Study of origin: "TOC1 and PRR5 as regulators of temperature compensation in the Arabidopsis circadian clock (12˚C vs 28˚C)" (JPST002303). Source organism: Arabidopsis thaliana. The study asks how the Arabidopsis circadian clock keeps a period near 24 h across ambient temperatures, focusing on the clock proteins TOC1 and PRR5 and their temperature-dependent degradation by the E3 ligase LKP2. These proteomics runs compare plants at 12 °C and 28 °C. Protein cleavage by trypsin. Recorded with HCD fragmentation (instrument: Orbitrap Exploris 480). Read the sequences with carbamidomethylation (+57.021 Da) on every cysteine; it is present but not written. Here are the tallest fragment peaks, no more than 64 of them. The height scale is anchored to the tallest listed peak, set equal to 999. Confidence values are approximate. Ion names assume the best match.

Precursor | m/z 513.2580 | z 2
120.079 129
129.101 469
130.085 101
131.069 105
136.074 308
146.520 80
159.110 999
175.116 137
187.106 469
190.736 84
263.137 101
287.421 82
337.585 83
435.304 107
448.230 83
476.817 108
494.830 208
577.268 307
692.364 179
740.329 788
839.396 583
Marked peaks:
y(1) +R	175.116
y(3) +CL	448.230
y(4) +E	577.268
y(5) +Y	740.329
y(6) +V	839.396
b(2) +SV	187.106
a(2)	159.110
int. VY	263.137
immonium Y	136.074
Hits:
* SVVYECLR (0.99)
Molecular formula: C44H72N12O14S
Calculated mass: 1024.5012 Da
Precursor mass error: +0.3 ppm
Bonds covered: 5 of 7
Neutral mass: 1024.501 Da
Stretches of unproven order: S1-V2, C6-L7